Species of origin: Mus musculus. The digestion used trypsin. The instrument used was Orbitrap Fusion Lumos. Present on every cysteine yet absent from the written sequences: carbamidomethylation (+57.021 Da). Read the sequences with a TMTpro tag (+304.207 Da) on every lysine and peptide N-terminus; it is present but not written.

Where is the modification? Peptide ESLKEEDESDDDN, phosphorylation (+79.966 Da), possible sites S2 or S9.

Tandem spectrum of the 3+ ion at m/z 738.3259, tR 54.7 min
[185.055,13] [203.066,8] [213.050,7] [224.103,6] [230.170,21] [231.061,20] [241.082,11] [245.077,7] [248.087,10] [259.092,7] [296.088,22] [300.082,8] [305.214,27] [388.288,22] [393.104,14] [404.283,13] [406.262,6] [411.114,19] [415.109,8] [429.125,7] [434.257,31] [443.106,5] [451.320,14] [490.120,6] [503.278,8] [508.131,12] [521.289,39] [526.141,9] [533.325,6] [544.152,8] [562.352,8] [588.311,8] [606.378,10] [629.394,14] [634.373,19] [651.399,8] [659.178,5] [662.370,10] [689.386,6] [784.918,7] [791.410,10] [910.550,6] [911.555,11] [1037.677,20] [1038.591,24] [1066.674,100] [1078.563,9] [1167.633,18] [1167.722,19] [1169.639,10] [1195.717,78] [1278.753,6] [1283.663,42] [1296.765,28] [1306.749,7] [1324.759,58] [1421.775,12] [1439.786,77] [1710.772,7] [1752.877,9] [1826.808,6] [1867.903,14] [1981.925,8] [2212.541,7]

Site = S9; peptide = ESLKEEDES[+79.9663]DDDN. Evidence: b4 at 1066.674, b5 at 1195.717 and b7 at 1439.786. Fits S9. Does not fit S2.

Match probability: 99%
Assigned peaks:
y2 248.09
b1 434.26
b2 521.29
b3 634.37
b4 1066.67
b5 1195.72
b6 1324.76
b7 1439.79
b8++ 784.92
y2-NH3 231.06
b2-H2O 503.28
b6-H2O 1306.75
b7-H2O 1421.78
b10-H3PO4 1752.88
b11-H3PO4 1867.90
a1 406.26
a3 606.38
a5 1167.72
a6 1296.77
int(EE-H2O) 241.08
int(ED) 245.08
int(EE) 259.09
int(KE) 562.35
intact tag 305.21